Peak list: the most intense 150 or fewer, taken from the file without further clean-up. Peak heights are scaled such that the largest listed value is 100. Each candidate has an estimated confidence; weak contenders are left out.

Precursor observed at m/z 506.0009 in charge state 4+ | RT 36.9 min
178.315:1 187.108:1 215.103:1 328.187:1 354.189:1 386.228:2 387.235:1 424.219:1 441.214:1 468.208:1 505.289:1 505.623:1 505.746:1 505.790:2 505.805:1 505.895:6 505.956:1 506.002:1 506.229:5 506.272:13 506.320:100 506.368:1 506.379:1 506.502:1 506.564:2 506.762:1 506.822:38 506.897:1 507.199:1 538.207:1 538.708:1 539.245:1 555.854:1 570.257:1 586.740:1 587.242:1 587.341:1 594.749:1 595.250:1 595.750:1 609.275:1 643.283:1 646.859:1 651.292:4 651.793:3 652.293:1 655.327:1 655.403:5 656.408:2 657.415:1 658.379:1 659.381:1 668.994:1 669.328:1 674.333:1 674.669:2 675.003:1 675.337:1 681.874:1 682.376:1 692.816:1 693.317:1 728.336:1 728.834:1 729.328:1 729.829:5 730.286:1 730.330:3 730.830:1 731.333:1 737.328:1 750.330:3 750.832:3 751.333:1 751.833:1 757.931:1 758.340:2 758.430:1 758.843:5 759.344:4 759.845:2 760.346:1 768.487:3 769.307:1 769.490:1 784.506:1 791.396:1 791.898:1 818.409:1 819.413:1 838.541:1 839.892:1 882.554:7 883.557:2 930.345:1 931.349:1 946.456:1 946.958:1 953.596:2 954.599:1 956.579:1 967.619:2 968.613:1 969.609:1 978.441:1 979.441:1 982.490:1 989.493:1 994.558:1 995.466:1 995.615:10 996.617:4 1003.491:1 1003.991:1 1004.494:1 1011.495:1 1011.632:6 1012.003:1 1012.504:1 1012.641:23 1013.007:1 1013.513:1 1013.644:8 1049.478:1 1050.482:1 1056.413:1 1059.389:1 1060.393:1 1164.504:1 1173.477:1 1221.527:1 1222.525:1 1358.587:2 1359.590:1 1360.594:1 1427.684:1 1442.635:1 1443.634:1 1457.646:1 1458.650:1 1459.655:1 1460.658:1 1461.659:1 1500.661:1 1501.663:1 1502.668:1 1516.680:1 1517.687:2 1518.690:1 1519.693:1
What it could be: {"FFEEC(cam)DPNKDKHITLK": 0.90}
Mods: carbamidomethylation on C5 | Chemical formula: C90H137N23O28S | Precursor error: +1.0 ppm | Share of listed intensity explained: 2% | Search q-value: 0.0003 | Observed mass: 2019.974 Da | Residues whose order the peaks leave open: F1-E3, D6-N8, K9-L15
Interpreted peaks:
mz,ion
441.214,c3
506.002,precursor(4+)
570.257,c4
646.859,z11(2+)
674.333,precursor(3+)
730.286,c5
791.396,z13(2+)
791.898,z13(2+)+i
946.456,c15(2+)
946.958,c15(2+)+i
1056.413,c8

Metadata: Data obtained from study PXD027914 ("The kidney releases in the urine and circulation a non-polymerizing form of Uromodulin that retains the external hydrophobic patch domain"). The origin of the sample is Homo sapiens. Conditions of this sample: method: Orbitrap Fusion Lumos, trypsin digest, EThcD. The proteins had been digested by trypsin. Fragmentation: EThcD.